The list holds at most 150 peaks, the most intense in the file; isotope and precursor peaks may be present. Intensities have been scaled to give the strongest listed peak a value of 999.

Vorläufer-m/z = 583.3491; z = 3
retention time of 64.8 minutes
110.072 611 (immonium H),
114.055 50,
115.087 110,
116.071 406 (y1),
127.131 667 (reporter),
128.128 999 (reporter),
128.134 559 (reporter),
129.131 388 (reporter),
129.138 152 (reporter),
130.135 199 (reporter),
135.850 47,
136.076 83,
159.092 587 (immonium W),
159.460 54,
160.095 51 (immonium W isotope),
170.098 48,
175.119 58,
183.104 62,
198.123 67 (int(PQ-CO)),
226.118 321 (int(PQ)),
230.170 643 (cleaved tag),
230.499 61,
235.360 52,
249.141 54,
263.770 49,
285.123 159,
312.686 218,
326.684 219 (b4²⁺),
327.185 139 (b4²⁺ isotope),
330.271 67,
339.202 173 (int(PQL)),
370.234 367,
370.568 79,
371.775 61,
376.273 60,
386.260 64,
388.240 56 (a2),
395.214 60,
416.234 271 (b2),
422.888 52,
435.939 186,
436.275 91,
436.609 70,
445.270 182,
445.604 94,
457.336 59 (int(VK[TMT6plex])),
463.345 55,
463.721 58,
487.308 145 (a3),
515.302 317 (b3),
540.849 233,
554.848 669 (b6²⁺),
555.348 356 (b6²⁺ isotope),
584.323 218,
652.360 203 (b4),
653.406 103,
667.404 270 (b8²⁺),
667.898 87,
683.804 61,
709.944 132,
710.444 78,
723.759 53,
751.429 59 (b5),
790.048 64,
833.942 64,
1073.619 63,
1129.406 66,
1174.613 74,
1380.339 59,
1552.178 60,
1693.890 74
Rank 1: [TMT6plex]-GEVHVK[TMT6plex]PQLWP
Chance of being right: 0.99
Formula: C77[13C]8H132N18[15N]2O19; Monoisotopic mass: 1747.0187 Da; Precursor error: +3.9 ppm; Bond coverage: 7 of 10; Neutral mass: 1747.025 Da

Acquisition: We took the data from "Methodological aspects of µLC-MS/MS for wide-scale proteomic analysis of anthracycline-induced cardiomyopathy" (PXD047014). The sample comes from Oryctolagus cuniculus. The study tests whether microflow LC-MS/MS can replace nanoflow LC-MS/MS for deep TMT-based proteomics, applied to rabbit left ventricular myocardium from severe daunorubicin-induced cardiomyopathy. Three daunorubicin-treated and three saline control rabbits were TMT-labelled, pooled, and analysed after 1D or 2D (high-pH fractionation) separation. The protease used was trypsin. Spectra from Q Exactive, fragmentation method HCD.